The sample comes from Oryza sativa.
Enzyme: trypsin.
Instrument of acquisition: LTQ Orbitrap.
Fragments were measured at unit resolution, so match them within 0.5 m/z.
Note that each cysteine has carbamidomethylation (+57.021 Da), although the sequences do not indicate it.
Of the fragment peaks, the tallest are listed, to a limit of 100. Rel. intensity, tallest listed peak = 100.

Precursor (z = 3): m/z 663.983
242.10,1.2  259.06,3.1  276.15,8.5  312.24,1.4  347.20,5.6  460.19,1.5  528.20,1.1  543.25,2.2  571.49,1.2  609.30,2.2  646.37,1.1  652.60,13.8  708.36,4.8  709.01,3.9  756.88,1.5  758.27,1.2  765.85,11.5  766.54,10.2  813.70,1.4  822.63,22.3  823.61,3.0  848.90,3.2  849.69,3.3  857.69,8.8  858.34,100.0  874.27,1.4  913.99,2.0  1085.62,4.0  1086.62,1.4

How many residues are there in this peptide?
The peptide has 17 residues.

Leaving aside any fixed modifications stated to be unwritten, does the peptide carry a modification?
Negative.

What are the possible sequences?
FQALDTTQPTEMVTDHR
Probability correct: 99%

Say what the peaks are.
m/z 858.34: y15++
m/z 822.63: y14++
m/z 765.85: y13++
m/z 276.15: b2
m/z 347.20: b3
m/z 708.36: y12++
m/z 848.90: y15-H2O++
m/z 259.06: b2-NH3
m/z 609.30: y5-H2O
m/z 312.24: y2

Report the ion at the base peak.
That peak, m/z 858.34, is y15++: the last 15 residues (ALDTTQPTEMVTDHR), charge 2+.

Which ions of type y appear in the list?
y2, y12, y13, y14 and y15.

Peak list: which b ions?
b2 and b3.

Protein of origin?
HECT-type E3 ubiquitin transferase (OsJ_35924, B9GCX0), residues 2240 to 2256.